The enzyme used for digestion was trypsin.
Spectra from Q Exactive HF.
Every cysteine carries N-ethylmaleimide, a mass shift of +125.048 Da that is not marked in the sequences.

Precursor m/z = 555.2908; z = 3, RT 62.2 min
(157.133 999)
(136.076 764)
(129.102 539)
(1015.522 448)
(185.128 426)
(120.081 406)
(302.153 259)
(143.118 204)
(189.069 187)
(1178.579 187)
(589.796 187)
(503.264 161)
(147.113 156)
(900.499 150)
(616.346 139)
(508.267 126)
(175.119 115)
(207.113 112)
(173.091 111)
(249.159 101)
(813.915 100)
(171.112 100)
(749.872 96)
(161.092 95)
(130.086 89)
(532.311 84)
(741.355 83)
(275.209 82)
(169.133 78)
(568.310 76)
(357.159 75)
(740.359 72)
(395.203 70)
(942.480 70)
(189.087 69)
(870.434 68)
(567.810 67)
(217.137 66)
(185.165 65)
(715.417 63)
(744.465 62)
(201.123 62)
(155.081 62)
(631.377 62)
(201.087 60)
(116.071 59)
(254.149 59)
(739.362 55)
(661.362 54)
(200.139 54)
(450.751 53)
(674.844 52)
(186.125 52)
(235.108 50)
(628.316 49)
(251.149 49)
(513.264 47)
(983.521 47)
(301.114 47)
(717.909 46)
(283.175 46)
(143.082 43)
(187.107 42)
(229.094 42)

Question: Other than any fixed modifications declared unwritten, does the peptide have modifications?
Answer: Yes. To be listed: deamidation on N7.

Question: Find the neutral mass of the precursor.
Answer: Evaluating 3 × (m/z − 1.00728) gives 1662.851 Da.

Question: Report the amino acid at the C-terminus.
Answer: K = lysine.

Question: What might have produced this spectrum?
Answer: ALMGLYN(+0.98)GQVLCKK (99%)

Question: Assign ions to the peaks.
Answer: a2 at 157.133; imm(Y) at 136.076; y1-H2O at 129.102; y8 at 1015.522; b2 at 185.128; internal-LMG at 302.153; internal-GL-CO at 143.118; internal-MG at 189.069; y9 at 1178.579; y9²⁺ at 589.796; y3 at 503.264; y1 at 147.113; y7 at 900.499; y4 at 616.346; y8²⁺ at 508.267; internal-GL at 171.112; y1-NH3 at 130.086; y2 at 275.209; internal-CK at 357.159; y12²⁺ at 740.359; y5 at 715.417; y7²⁺ at 450.751; y11²⁺ at 674.844; internal-N(+0.98)GQ at 301.114